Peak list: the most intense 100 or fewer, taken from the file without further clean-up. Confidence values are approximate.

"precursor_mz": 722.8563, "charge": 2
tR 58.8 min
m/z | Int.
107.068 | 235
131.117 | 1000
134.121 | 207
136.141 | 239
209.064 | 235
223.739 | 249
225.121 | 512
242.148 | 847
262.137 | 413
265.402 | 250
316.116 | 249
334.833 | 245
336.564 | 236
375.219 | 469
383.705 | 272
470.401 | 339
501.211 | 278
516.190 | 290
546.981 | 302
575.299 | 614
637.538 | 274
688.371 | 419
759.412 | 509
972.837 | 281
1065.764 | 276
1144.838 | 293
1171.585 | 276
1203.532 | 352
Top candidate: LQEDAEALAELDK, 90%
Elemental formula: C61H101N15O25
Monoisotopic mass: 1443.7093 Da
Matched intensity: 37%
Source protein: Putative NHL repeat protein (NITMOv2_1342, A0A0K2G9Z7)
Position in protein: 970-982
Observed mass: 1443.698 Da
Annotated peaks:
- 225.12: b2-NH3
- 242.15: b2
- 262.14: y2
- 375.22: y3
- 575.30: y5
- 688.37: y6
- 759.41: y7

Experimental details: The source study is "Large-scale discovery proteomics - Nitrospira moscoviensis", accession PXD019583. Organism: Nitrospira moscoviensis. Sample conditions: run type: fraction series; strain: M-1; genome: NZ_CP011801.1; material: cells; medium: NOB mineral salts medium with nitrite; setting: membrane bioreactor, steady state; extract: soluble protein fraction, high pH reversed-phase fractionated; fraction: high pH fraction 1. The digesting enzyme was trypsin. Spectrometer: Q Exactive.